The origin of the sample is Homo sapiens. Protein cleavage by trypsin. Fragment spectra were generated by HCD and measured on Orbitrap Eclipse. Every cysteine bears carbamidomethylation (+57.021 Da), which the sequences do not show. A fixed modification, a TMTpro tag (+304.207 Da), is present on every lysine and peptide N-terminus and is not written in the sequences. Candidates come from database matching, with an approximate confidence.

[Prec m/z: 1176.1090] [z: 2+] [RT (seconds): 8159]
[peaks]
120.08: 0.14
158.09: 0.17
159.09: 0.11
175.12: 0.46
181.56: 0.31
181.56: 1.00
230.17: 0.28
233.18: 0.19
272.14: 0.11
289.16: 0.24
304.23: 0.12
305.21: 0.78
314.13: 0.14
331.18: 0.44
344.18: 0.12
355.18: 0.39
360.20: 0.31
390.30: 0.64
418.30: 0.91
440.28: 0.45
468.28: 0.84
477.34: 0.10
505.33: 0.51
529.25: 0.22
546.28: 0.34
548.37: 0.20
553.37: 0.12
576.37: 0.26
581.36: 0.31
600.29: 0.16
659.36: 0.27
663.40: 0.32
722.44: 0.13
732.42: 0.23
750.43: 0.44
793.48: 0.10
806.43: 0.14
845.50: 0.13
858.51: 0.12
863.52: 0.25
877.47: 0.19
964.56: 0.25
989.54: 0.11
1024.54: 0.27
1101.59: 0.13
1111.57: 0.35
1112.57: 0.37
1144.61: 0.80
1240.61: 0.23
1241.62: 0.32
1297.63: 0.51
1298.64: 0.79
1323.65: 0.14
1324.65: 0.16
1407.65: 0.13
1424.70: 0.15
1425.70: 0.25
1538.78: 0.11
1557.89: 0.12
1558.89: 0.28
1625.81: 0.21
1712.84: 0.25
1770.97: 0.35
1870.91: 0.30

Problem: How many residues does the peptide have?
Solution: Peptide length = 19 residues.

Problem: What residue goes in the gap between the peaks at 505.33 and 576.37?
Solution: Gap 71.04: alanine (A), residue mass 71.04.

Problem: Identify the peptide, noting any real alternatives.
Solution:
  LSASSLTM(+15.99)ESFAFLWAGGR - very strong

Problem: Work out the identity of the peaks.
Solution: 120.08 (imm(F)), 158.09 (y1-NH3), 159.09 (imm(W)), 175.12 (y1), 272.14 (y3-NH3), 289.16 (y3), 305.21 (intact tag), 360.20 (y4), 390.30 (a1), 418.30 (b1), 477.34 (a2), 505.33 (b2), 529.25 (y5-NH3), 546.28 (y5), 548.37 (a3), 576.37 (b3), 659.36 (y6), 663.40 (b4), 722.44 (a5), 732.42 (b5-H2O), 750.43 (b5), 806.43 (y7), 845.50 (b6-H2O), 863.52 (b6), 877.47 (y8), 964.56 (b7), 1024.54 (y9), 1111.57 (y10), 1112.57 (y10 isotope), 1240.61 (y11), 1241.62 (y11 isotope), 1323.65 (y12-CH4SO), 1324.65 (y12-CH4SO isotope), 1424.70 (y13-CH4SO), 1425.70 (y13-CH4SO isotope)